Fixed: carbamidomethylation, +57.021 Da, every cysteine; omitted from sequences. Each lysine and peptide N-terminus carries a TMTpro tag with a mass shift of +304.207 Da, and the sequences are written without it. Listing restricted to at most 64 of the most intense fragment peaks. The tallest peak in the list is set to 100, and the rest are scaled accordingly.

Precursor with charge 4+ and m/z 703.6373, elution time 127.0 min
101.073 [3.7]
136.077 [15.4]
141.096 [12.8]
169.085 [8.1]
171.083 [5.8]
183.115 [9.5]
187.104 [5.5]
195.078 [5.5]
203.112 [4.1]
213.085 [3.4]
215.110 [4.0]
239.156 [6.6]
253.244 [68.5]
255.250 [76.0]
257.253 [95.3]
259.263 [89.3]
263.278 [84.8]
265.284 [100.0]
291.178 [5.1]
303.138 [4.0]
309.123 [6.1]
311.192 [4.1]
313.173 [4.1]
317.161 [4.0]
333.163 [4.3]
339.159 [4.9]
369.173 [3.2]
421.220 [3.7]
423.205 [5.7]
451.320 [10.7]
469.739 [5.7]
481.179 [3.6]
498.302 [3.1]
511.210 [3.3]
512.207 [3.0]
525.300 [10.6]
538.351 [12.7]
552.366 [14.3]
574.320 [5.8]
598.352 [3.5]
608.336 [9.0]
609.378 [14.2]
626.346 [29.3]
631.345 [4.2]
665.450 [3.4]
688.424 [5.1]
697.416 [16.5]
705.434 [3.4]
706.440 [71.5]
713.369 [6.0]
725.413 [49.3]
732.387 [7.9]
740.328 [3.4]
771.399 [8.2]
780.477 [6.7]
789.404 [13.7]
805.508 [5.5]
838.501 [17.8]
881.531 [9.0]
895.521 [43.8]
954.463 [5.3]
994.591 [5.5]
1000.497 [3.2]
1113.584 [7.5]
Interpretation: GYTVLGVEGDVQEVQQVPASK (confident, 99%)
Precursor mass error: -3.9 ppm
Cleavages seen: 10 of 20
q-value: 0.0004
Neutral mass: 2810.520 Da
Explained peaks: 451.320 (y1), 538.351 (y2), 706.440 (y4), 805.508 (y5), 525.300 (b2), 626.346 (b3), 725.413 (b4), 838.501 (b5), 895.521 (b6), 994.591 (b7), 688.424 (y4-H2O), 608.336 (b3-H2O), 598.352 (a3), 697.416 (a4), 136.077 (immonium Y)

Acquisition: Organism(s): Cricetulus griseus. Sample conditions: run type: fraction series; strain: CHO-K1 GS; material: cells; extract: tryptic peptides, high pH reversed-phase fraction; fraction: fraction 2. Proteolysis was carried out with trypsin. These spectra were measured on timsTOF Pro.